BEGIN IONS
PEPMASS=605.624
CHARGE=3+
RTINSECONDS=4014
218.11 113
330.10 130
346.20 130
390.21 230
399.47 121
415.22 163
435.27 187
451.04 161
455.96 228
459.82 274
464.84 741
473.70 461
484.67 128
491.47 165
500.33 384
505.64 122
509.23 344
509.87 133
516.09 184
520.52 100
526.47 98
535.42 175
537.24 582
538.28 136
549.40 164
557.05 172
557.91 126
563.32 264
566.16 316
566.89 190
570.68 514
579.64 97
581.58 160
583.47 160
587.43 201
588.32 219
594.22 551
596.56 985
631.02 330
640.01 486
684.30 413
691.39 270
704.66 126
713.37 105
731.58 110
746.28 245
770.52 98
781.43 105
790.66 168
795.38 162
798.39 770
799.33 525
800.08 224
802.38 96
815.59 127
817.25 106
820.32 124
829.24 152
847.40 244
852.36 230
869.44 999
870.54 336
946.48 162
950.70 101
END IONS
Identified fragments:
218.11: y2
330.10: b3
390.21: y4
415.22: b8-H2O^2
435.27: y8^2
464.84: b9-H2O^2
473.70: b9^2
484.67: y9^2
500.33: b10-H2O^2
509.23: b10^2
535.42: y10^2
537.24: y5
538.28: y5 M+1
566.16: b11^2
631.02: b12-H2O^2
640.01: b12^2
684.30: y6
713.37: b13^2
746.28: b7
798.39: y7
847.40: b8
869.44: y8
870.54: y8 M+1
946.48: b9
Candidate sequences:
1. SNKGETETVANFFGDAK (prob. 0.99)
Modifications: none | Elemental formula: C78H119N21O29 | Monoisotopic mass: 1813.8483 Da | Intensity explained: 50% | Cleavages seen: 9 of 16 | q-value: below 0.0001 | Species: Staphylococcus aureus | Neutral mass: 1813.850 Da

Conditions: The sample was obtained from Staphylococcus aureus subsp. aureus str. Newman. The sample: strain: Newman; material: cells; medium: chemically defined medium without methionine; treatment: methionine addition after methionine deprivation; dose: 10 mM methionine; time: 60 min after methionine addition; method: Orbitrap Elite, label-free. Proteins were proteolysed with trypsin. Acquired with CID fragmentation. The fragment scans are low resolution (about ±0.5 m/z).